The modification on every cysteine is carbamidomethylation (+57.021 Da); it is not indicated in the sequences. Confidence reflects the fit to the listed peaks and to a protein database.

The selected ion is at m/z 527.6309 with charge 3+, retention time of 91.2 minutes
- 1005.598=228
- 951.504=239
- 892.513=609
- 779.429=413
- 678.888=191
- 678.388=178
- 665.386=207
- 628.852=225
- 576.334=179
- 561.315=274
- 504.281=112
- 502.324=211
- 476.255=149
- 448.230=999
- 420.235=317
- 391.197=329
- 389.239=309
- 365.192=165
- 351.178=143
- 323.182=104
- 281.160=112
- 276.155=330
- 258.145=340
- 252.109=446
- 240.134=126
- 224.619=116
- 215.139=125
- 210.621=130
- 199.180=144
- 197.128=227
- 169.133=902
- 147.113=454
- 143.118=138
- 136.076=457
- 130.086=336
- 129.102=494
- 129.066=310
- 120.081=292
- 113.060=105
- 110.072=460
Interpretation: GAPVGGHIINYLLEK 0.80; alternatively GAPVGGHILNYLLEK 0.20
Observed mass: 1579.871 Da
Marked peaks for the first candidate: imm(H) = 110.072; b2 = 129.066; y1-H2O = 129.102; y1-NH3 = 130.086; imm(Y) = 136.076; y1 = 147.113; internal-PV-CO = 169.133; internal-PV = 197.128; internal-GGH = 252.109; y2-H2O = 258.145; y2 = 276.155; internal-VGGH = 351.178; internal-GGHI = 365.192; y3 = 389.239; internal-INY = 391.197; internal-PVGGH = 448.230; y4 = 502.324; internal-IINY = 504.281; internal-PVGGHI = 561.315; y11²⁺ = 628.852; y5 = 665.386; y12²⁺ = 678.388; y12²⁺ isotope = 678.888; y6 = 779.429; y7 = 892.513; y8 = 1005.598

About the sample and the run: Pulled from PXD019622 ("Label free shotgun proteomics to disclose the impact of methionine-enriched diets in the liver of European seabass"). This one is from Dicentrarchus labrax. Recorded for this sample: material: liver; time: 85 days of feeding. Peptides were generated by digestion with trypsin. MS instrument: Q Exactive.